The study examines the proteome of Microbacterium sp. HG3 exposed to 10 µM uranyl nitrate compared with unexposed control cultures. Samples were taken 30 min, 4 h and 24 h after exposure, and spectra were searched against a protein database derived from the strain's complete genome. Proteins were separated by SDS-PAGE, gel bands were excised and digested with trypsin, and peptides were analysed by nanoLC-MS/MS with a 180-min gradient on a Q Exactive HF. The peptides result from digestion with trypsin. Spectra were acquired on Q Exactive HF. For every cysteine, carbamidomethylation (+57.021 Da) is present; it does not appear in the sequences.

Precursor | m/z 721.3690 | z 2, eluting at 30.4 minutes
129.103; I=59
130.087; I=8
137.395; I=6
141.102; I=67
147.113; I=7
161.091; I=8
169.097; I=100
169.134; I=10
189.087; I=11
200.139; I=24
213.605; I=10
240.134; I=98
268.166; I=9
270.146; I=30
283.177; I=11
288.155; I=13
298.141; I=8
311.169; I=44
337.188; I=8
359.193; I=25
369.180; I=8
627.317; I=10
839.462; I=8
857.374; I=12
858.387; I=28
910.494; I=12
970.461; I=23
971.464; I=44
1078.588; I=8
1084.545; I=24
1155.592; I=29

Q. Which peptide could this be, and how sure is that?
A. STVALIDDHESVR, 99%

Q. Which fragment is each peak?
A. y5 (627.317), y7 (857.374), y8 (970.461), b2 (189.087), b3 (288.155), b4 (359.193), b3-H2O (270.146), a2 (161.091)

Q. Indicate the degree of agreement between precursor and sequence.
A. m/z (calc) = 721.3677; error = +1.8 ppm.